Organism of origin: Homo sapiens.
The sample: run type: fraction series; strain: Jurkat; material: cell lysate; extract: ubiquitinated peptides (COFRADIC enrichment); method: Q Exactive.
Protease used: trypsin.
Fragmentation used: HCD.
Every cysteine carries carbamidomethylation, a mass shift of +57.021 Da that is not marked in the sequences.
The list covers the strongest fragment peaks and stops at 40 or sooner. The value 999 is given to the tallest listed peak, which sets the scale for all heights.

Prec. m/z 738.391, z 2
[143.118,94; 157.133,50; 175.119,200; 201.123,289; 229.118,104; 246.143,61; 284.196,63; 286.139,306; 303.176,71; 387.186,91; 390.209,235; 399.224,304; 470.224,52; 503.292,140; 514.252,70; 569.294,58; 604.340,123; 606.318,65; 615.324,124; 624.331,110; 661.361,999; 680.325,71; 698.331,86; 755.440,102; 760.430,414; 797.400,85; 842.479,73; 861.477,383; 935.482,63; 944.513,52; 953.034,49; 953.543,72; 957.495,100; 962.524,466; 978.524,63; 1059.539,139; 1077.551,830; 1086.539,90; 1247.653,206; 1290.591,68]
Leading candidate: DIK[Acetyl]DTTVGTLSQR
How sure: 80%
Alternatives: [Acetyl]-DIKDTTVGTLSQR - 20%
Positional isomers that this scan does not fully resolve.
Organism: Homo sapiens
Ions assigned (first sequence): imm K(ac) = 143.12; y1 = 175.12; a2 = 201.12; b2 = 229.12; int. IK[Acetyl] = 284.20; int. K[Acetyl]D = 286.14; y2 = 303.18; int. K[Acetyl]DT = 387.19; y3 = 390.21; b3 = 399.22; y4 = 503.29; b4 = 514.25; y5 = 604.34; y11-18^2+ = 615.32; y11^2+ = 624.33; y6 = 661.36; b6-18 = 698.33; y7 = 760.43; b7-18 = 797.40; y8 = 861.48; y9-18 = 944.51; y9 = 962.52; y10-18 = 1059.54; y10 = 1077.55; y11 = 1247.65